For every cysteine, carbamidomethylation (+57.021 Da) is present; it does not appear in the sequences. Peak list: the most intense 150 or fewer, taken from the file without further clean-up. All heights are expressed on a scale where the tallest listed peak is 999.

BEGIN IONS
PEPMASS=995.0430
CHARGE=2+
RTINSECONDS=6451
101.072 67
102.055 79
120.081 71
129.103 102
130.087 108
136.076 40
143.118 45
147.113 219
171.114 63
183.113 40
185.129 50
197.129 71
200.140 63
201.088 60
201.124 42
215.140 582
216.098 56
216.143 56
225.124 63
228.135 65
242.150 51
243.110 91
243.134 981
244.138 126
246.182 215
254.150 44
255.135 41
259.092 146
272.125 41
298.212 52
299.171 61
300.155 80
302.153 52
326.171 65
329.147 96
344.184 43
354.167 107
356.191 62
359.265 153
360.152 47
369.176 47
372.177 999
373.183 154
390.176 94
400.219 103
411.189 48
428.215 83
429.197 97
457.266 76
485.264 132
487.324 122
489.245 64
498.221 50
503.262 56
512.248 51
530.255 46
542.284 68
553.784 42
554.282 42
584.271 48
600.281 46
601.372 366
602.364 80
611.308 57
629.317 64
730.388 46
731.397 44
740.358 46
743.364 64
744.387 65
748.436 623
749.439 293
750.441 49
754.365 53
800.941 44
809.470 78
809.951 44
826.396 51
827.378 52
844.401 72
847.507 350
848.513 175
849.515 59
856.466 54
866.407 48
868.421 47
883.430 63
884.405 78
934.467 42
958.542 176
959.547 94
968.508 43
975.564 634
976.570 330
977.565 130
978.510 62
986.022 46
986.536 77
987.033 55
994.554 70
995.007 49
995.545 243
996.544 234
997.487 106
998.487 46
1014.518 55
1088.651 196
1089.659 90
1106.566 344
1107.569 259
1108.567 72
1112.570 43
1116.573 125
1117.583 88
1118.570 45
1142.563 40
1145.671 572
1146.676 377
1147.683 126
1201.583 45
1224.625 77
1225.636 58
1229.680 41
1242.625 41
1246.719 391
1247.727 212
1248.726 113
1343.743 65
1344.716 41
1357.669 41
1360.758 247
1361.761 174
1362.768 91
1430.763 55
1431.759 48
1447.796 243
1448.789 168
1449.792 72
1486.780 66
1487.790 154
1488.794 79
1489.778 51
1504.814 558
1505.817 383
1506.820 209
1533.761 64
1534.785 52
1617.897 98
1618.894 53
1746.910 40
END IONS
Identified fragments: y1+ +K = 147.113 | y2+ +V = 246.182 | y3+ +I = 359.265 | y4+ +Q = 487.324 | y5+ +N = 601.372 | y6+ +F = 748.436 | y7+ +V = 847.507 | y8+ +Q = 975.564 | y9+ +I = 1088.651 | y10+ +G = 1145.671 | y11+ +T = 1246.719 | y12+ +N = 1360.758 | y13+ +S = 1447.796 | y14+ +G = 1504.814 | y15+ +L = 1617.897 | b2+ +LE = 243.134 | b3+ +E = 372.177 | b4+ +L = 485.264 | b5+ +G = 542.284 | b6+ +S = 629.317 | b7+ +N = 743.364 | b8+ +T = 844.401 | b10+ +GI = 1014.518 | b11+ +Q = 1142.563 | y1-H2O+ = 129.103 | y1-NH3+ = 130.087 | y8-NH3+ = 958.542 | y11-NH3+ = 1229.680 | y12-NH3+ = 1343.743 | y13-NH3+ = 1430.763 | y14-NH3+ = 1487.790 | y15-NH3++ = 800.941 | b2-H2O+ = 225.124 | b3-H2O+ = 354.167 | b6-H2O+ = 611.308 | b8-H2O+ = 826.396 | b8-NH3+ = 827.378 | b9-NH3+ = 884.405 | b10-NH3+ = 997.487 | b12-NH3+ = 1224.625 | a2+ = 215.140 | a3+ = 344.184 | a4+ = 457.266 | precursor-H2O++ = 986.022 | precursor-NH3++ = 986.536 | internal-LG-CO = 143.118 | internal-LG = 171.114 | internal-QV-CO = 200.140 | internal-NT = 216.098 | internal-QV = 228.135 | internal-IQ = 242.150 | internal-NQ = 243.110 | internal-EE = 259.092 | internal-GIQ = 299.171 | internal-ELG = 300.155 | internal-NQI = 356.191 | internal-GSNT = 360.152 | internal-FNQ = 390.176 | internal-TGIQ = 400.219 | internal-EELG = 429.197 | internal-QVFN = 489.245 | internal-FNQI = 503.262 | immonium Q = 101.072 | immonium E = 102.055 | immonium F = 120.081 | a2+ isotope = 216.143 | b2+ isotope = 244.138 | b3+ isotope = 373.183 | y6+ isotope = 749.439 | y6+ 2nd isotope = 750.441 | y7+ isotope = 848.513 | y7+ 2nd isotope = 849.515 | y8-NH3+ isotope = 959.547 | y8+ isotope = 976.570 | y8+ 2nd isotope = 977.565 | precursor-NH3++ isotope = 987.033 | b10-NH3+ isotope = 998.487 | y9+ isotope = 1089.659 | y10+ isotope = 1146.676 | y10+ 2nd isotope = 1147.683 | b12-NH3+ isotope = 1225.636 | y11+ isotope = 1247.727 | y11+ 2nd isotope = 1248.726 | y12+ isotope = 1361.761 | y12+ 2nd isotope = 1362.768 | y13-NH3+ isotope = 1431.759 | y13+ isotope = 1448.789 | y13+ 2nd isotope = 1449.792 | y14-NH3+ isotope = 1488.794 | y14+ isotope = 1505.817 | y14+ 2nd isotope = 1506.820 | y15+ isotope = 1618.894
Top hit: LEELGSNTGIQVFNQIVK, fairly high, 90%
PTMs: none
Molecular formula: C88H145N23O29
Precursor mass error: +6.8 ppm
Bond coverage: 16 of 17
Stretches of unproven order: L1-E2

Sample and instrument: The sample analysed here came from Homo sapiens. Sample conditions: material: cultured cells; method: SILAC triplex (light, medium, heavy), Q Exactive HCD DDA; mixed cell types: embryonic stem cells, embryonic stem cell-derived MSC, bone marrow-derived MSC; extract: nuclear protein fraction; fraction: 1. Peptide fragmentation: HCD.